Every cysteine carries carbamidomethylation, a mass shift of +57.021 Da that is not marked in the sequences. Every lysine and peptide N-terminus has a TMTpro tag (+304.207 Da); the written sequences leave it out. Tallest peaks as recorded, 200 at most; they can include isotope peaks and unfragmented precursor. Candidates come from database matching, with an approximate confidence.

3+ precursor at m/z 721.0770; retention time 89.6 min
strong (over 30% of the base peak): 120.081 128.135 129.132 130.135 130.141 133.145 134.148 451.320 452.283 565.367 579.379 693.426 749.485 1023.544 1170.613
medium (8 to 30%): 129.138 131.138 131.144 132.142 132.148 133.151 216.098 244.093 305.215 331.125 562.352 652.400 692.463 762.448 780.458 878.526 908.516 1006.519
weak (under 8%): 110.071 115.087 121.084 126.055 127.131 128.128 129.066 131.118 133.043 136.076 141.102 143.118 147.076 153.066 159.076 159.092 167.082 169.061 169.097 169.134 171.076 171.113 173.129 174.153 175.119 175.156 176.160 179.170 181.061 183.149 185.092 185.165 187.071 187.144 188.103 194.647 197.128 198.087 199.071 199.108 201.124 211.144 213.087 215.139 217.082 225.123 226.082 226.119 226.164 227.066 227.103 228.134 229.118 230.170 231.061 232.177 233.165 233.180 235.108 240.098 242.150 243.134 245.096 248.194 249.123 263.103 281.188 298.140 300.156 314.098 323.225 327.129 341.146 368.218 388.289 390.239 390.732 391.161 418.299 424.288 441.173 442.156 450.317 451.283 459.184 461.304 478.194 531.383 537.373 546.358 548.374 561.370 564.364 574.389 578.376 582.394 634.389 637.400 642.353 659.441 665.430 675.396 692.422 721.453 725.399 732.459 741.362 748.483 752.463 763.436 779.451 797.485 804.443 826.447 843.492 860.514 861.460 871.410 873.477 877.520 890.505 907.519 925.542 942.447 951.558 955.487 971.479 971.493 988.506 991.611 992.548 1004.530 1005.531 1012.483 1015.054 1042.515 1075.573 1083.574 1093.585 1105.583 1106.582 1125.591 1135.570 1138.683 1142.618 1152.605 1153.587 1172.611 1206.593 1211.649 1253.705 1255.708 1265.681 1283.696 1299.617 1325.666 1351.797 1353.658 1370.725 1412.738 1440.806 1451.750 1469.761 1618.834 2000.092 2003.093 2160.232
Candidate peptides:
1. FIQSQDFLEGLQK, 99%
Mods: only the fixed ones
Calculated mass: 2160.2076 Da
Intensity explained: 82%
Cleavages seen: 12 of 12
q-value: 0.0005
Neutral mass: 2160.209 Da
Residues the ladder does not order: none
Assigned peaks: 451.320 = y1 | 226.164 = y1^2 | 579.379 = y2 | 692.463 = y3 | 749.485 = y4 | 878.526 = y5 | 991.611 = y6 | 1138.683 = y7 | 1253.705 = y8 | 452.283 = b1 | 565.367 = b2 | 693.426 = b3 | 780.458 = b4 | 908.516 = b5 | 1023.544 = b6 | 1170.613 = b7 | 1283.696 = b8 | 1412.738 = b9 | 1469.761 = b10 | 561.370 = y2-H2O | 562.352 = y2-NH3 | 732.459 = y4-NH3 | 860.514 = y5-H2O | 762.448 = b4-H2O | 763.436 = b4-NH3 | 890.505 = b5-H2O | 1006.519 = b6-NH3 | 1152.605 = b7-H2O | 1153.587 = b7-NH3 | 1265.681 = b8-H2O | 1451.750 = b10-H2O | 424.288 = a1 | 537.373 = a2 | 665.430 = a3 | 752.463 = a4 | 1142.618 = a7 | 1255.708 = a8 | 143.118 = int GL-CO | 159.076 = int EG-CO | 169.061 = int EG-H2O | 171.113 = int GL | 187.071 = int EG | 188.103 = int QS-CO | 198.087 = int QS-H2O | 215.139 = int LE-CO | 216.098 = int QS | 225.123 = int LE-H2O | 235.108 = int DF-CO | 242.150 = int IQ | 243.134 = int LE | 244.093 = int QD | 263.103 = int DF | 300.156 = int LEG | 331.125 = int SQD | 391.161 = int QDF | 459.184 = int QSQD | 478.194 = int SQDF | 120.081 = imm. F | 305.215 = intact tag | 127.131 = tag reporter | 128.128 = tag reporter | 128.135 = tag reporter | 129.132 = tag reporter | 129.138 = tag reporter | 130.135 = tag reporter | 130.141 = tag reporter | 131.138 = tag reporter | 131.144 = tag reporter | 132.142 = tag reporter | 132.148 = tag reporter | 133.145 = tag reporter | 133.151 = tag reporter | 134.148 = tag reporter | 121.084 = imm. F M+1 | 245.096 = int QD M+1

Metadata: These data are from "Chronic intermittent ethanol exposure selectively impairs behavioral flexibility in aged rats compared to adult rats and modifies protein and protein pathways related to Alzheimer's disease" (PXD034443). The material is from Rattus norvegicus. The sample: material: hippocampus; time: aged (70 weeks old at start); tmt mix: ethanol gavage and water gavage rats; fraction: 10. Digestion: trypsin. The data come from Q Exactive HF.